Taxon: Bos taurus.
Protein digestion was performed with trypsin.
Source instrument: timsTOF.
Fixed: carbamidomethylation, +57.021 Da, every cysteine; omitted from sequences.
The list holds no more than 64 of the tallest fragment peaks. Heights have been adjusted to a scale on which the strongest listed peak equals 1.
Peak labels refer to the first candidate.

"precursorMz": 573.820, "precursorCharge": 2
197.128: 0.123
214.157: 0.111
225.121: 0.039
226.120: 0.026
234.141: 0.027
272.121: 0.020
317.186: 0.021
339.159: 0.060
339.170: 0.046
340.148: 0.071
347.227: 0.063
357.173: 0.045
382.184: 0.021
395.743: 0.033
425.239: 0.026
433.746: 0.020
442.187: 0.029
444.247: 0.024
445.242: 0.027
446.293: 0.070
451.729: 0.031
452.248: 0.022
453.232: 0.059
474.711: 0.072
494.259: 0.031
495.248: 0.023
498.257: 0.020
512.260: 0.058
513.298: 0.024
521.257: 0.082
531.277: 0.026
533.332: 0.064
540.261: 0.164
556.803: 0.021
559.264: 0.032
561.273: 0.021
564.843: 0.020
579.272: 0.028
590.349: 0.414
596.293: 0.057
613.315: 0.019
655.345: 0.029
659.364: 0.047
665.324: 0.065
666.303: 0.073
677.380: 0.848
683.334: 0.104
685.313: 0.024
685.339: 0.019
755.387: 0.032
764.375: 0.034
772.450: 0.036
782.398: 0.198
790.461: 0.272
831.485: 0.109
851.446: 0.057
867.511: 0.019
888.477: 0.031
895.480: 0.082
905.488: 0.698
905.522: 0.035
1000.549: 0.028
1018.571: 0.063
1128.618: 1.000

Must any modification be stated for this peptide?
Nope.

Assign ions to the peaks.
ion	m/z
a2	214.157
b2-NH3	225.121
y2	234.141
b3-H2O	339.170
b3-NH3	340.148
y3	347.227
b3	357.173
y8^2	395.743
y9-H2O^2	444.247
y4	446.293
b4-H2O	452.248
b4-NH3	453.232
y5	533.332
b5-NH3	540.261
y6	590.349
b6-H2O	596.293
y7-H2O	659.364
y7	677.380
b7-H2O	683.334
y8-H2O	772.450
b8-H2O	782.398
y8	790.461
y9-NH3	888.477
b9-H2O	895.480
y9	905.488
y10-H2O	1000.549
y10	1018.571

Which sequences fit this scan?
QLDLSGSVLSK 99%

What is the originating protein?
NACHT, LRR and PYD domains-containing protein 5 (NLRP5, Q647I9), residues 684 to 694.

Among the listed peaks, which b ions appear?
b3.

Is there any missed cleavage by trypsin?
No missed cleavages.

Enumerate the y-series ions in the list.
y2, y3, y4, y5, y6, y7, y8, y9 and y10.